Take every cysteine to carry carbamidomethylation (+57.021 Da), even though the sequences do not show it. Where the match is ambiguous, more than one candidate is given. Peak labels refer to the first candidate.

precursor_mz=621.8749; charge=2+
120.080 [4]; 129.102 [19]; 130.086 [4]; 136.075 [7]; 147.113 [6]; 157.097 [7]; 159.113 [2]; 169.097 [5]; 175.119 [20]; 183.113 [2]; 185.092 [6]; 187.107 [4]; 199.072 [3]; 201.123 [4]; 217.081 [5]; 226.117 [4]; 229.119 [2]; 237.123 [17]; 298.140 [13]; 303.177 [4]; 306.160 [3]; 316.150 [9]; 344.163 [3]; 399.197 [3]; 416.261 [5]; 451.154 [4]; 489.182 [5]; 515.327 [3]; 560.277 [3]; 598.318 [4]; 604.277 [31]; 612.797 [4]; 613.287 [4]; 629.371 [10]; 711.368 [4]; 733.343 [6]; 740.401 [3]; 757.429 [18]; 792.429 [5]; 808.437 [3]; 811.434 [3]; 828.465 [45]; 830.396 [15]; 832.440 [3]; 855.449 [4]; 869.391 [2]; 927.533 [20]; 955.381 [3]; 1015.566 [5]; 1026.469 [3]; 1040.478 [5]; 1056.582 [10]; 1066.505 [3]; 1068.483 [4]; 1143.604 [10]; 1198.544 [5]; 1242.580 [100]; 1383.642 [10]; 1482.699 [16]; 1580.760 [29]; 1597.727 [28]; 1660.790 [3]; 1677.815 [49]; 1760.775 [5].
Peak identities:
* 147.113 = y(1) +K
* 1015.566 = y(9)
* 129.102 = y(1)-H2O
* 130.086 = y(1)-NH3
Proposed peptide: KVDAQVLTQIK [low, 60%]

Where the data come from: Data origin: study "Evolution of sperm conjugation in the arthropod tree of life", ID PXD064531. The proteins were cleaved with trypsin. Mass spectrometer used: Orbitrap Fusion Lumos.